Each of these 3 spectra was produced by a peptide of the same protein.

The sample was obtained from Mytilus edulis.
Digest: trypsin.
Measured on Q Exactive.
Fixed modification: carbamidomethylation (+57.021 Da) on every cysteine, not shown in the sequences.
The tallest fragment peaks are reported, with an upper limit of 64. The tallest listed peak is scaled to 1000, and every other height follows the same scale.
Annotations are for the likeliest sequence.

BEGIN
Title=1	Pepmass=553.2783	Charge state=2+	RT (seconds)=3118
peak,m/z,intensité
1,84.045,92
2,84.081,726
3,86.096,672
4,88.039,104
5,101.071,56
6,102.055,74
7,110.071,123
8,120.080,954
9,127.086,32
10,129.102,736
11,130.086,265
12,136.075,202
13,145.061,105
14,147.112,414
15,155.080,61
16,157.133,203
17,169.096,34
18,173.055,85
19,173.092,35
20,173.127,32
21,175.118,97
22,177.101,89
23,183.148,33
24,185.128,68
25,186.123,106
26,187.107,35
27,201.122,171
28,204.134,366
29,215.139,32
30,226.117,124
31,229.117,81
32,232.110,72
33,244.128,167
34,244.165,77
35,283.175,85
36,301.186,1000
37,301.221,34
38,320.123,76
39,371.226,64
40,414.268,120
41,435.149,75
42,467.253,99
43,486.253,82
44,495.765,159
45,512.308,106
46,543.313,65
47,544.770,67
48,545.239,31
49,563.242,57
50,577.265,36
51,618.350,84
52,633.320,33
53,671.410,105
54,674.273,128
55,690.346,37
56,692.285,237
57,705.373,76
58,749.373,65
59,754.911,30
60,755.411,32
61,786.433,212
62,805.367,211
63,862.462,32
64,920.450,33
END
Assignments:
147.112  y1
204.134  y2
301.186  y3
414.268  y4
543.313  y5
671.410  y6
786.433  y7
467.253  y8^2
495.765  y9^2
173.055  b2
320.123  b3
435.149  b4
563.242  b5
692.285  b6
805.367  b7
129.102  y1-H2O
130.086  y1-NH3
186.123  y2-H2O
187.107  y2-NH3
283.175  y3-H2O
545.239  b5-H2O
674.273  b6-H2O
88.039  a1
145.061  a2
544.770  parent-NH3^2
127.086  internal PG-CO
155.080  internal PG
244.128  internal DK
371.226  internal KEL
486.253  internal DKEL
84.045  immonium E-H2O
84.081  immonium K-NH3
86.096  immonium L/I
102.055  immonium E
120.080  immonium F
Peptide call: DGFDKELPGK [99%]

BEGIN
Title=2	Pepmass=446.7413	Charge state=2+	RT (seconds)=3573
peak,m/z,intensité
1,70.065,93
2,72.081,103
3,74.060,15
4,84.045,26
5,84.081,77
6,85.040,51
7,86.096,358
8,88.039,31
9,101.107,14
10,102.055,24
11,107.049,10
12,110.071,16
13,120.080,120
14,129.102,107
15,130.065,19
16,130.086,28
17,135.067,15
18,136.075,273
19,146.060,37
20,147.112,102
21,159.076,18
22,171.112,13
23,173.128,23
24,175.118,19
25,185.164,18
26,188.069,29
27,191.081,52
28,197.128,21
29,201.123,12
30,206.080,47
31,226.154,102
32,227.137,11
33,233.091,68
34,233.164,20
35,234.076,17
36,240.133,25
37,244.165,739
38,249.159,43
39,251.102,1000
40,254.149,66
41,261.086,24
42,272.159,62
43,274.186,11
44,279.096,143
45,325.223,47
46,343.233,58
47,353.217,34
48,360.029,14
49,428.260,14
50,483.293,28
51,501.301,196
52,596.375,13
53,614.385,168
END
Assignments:
147.112  y1
244.165  y2
343.233  y3
501.301  y5
614.385  y6
279.096  b2
129.102  y1-H2O
130.086  y1-NH3
226.154  y2-H2O
227.137  y2-NH3
325.223  y3-H2O
483.293  y5-H2O
596.375  y6-H2O
261.086  b2-H2O
88.039  a1
251.102  a2
159.076  internal GT
171.112  internal LG
173.128  internal TV-CO
197.128  internal VP
201.123  internal TV
254.149  internal LGT-H2O
272.159  internal LGT
70.065  immonium P
72.081  immonium V
74.060  immonium T
84.081  immonium K-NH3
86.096  immonium L/I
101.107  immonium K
136.075  immonium Y
Peptide call: DYLGTVPK [99%]

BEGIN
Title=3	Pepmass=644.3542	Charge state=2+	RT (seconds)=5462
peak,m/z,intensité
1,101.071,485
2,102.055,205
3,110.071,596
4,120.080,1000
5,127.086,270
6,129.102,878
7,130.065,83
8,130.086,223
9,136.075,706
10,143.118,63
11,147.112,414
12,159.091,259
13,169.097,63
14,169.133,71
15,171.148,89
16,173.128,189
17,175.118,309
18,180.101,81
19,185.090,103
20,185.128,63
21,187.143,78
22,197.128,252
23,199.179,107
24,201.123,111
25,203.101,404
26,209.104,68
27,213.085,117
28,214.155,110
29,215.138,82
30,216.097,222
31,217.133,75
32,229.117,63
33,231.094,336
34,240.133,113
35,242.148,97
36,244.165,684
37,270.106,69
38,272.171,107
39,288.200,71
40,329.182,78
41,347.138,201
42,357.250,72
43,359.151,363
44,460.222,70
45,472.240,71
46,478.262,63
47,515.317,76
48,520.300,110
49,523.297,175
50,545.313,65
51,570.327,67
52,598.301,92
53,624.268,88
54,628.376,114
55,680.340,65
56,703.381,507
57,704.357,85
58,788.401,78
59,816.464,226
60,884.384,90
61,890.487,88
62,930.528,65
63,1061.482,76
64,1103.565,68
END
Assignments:
147.112  y1
244.165  y2
357.250  y3
703.381  y6
816.464  y7
231.094  b2
359.151  b3
472.240  b4
129.102  y1-H2O
130.086  y1-NH3
520.300  y9-H2O^2
213.085  b2-H2O
203.101  a2
329.182  internal ISQ
347.138  internal SQM
460.222  internal ISQM
101.071  immonium Q
102.055  immonium E
Peptide call: TEQLISQMLPK [99%]

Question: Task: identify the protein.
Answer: Guanylate cyclase (MEDL_20073, A0A8S3RGD5).